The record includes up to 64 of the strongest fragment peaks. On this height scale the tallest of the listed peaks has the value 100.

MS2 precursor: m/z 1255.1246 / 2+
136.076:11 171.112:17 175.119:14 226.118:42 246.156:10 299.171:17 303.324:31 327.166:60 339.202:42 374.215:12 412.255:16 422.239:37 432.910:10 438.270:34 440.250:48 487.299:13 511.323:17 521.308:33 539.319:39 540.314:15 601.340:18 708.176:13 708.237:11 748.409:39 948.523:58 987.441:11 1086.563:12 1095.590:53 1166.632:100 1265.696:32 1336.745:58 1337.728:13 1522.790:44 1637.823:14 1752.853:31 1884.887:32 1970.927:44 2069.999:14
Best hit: TPGALVSMDDGEAVAFSIFNLQAR
Chance of being right: 0.99
Formula: C110H173N29O36S | Calculated mass: 2508.2319 Da | Mass error: +1.1 ppm | Matched intensity: 87% | Neutral mass: 2508.235 Da
Interpreted peaks:
1166.632	y10
327.166	b4
948.523	y8
1336.745	y12
1095.590	y9
440.250	b5
1970.927	y18
1522.790	y14
226.118	int PGA
339.202	int PGAL
539.319	b6
748.409	y6
422.239	b5-H2O
438.270	int PGALV
521.308	b6-H2O
1265.696	y11
1752.853	y16
601.340	y5
171.112	a2
511.323	a6
299.171	a4
412.255	a5
1637.823	y15
175.119	y1
2069.999	y19
487.299	y4
374.215	y3
987.441	b10
246.156	y2

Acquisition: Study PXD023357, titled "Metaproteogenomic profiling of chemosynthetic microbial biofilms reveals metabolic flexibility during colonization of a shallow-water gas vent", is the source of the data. Recorded for this sample: organism: microbial mat metagenome (Epsilon- and Gammaproteobacteria); material: filamentous microbial biofilm; setting: shallow-water marine gas vent, about 3 m depth; extract: total protein, Laemmli buffer and urea, in-gel trypsin digest; method: label-free nanoLC-MS/MS, C18, Q Exactive HF, data-dependent acquisition. Digest: trypsin.